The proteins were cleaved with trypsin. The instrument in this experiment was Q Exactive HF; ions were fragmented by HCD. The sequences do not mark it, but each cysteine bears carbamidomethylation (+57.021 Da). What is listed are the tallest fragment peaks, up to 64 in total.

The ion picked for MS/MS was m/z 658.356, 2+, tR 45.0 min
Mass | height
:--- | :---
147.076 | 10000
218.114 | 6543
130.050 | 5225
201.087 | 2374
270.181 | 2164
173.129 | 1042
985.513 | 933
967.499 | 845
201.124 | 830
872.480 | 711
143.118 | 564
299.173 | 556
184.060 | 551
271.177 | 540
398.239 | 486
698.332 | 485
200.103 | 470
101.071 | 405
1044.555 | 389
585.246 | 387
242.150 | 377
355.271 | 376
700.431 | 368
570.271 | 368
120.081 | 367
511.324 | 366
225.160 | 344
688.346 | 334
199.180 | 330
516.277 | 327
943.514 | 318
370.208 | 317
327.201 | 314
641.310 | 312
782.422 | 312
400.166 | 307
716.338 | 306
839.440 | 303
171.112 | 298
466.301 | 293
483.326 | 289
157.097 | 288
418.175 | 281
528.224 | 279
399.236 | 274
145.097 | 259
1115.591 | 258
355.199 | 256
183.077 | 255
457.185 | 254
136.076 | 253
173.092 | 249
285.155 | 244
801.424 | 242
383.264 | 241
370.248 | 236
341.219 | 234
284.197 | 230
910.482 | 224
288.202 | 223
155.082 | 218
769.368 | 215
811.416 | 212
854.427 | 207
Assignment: VGIIGAGTMGAGIAQ (confident)
Share of listed intensity explained: 71%; Order not fixed by the main ion series: V1-G2, G5-A6, G7-M9, G10-G12
Marked peaks:
  101.071 immonium Q
  130.050 y1-17
  143.118 int(GI-28)
  147.076 y1
  157.097 b2
  171.112 int(GI)
  200.103 y2-18
  201.087 y2-17
  218.114 y2
  242.150 int(IGA)
  270.181 b3
  284.197 int(GII)
  299.173 int(IGAG)
  341.219 int(GIIG)
  355.271 a4
  370.208 y4-18
  383.264 b4
  483.326 a6
  511.324 b6
  516.277 y6
  782.422 b9-18
  839.440 b10-18
  910.482 b11-18
  967.499 b12-18
  985.513 b12